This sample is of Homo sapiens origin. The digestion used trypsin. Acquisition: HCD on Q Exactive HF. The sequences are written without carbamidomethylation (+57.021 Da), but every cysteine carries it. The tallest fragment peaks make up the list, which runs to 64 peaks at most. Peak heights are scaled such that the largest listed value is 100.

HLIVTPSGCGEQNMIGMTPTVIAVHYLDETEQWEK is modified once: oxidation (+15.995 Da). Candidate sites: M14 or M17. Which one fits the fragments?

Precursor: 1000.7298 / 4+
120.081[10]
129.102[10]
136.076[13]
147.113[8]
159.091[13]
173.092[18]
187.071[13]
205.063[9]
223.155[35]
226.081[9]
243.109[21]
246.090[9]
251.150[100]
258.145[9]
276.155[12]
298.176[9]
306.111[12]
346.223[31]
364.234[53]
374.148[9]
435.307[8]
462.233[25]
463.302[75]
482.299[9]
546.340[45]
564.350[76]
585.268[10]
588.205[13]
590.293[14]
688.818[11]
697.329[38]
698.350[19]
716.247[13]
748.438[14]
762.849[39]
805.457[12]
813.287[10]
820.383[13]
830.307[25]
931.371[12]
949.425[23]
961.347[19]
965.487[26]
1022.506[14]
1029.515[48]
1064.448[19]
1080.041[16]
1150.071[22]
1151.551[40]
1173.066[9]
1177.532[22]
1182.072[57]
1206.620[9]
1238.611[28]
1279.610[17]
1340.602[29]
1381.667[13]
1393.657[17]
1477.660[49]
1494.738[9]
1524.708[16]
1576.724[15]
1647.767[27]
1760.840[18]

Supporting ion data: b14^2 at 762.849, y20^2 at 1182.072 and y21^2 at 1238.611. Fit: M17, not M14. The location is M17: HLIVTPSGCGEQNMIGM[Oxidation]TPTVIAVHYLDETEQWEK.

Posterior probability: 99%
Fragment matches:
mz,ion
147.113,y1
276.155,y2
462.233,y3
590.293,y4
820.383,y6
949.425,y7
1064.448,y8
1177.532,y9
1340.602,y10
1477.660,y11
1576.724,y12
1647.767,y13
1760.840,y14
1029.515,y17^2
1080.041,y18^2
1182.072,y20^2
1238.611,y21^2
251.150,b2
364.234,b3
463.302,b4
564.350,b5
748.438,b7
805.457,b8
965.487,b9
1022.506,b10
1151.551,b11
1279.610,b12
1393.657,b13
697.329,b13^2
762.849,b14^2
129.102,y1-18
258.145,y2-18
1150.071,y20-64^2
1173.066,y20-18^2
346.223,b3-18
546.340,b5-18
688.818,b13-17^2
223.155,a2
435.307,a4
187.071,int GE
205.063,int GM[Oxidation]
243.109,int QN
246.090,int NM
298.176,int VTP
306.111,int GM[Oxidation]T
374.148,int QNM
482.299,int PTVIA
588.205,int PSGCGE
136.076,Imm-Y
159.091,Imm-W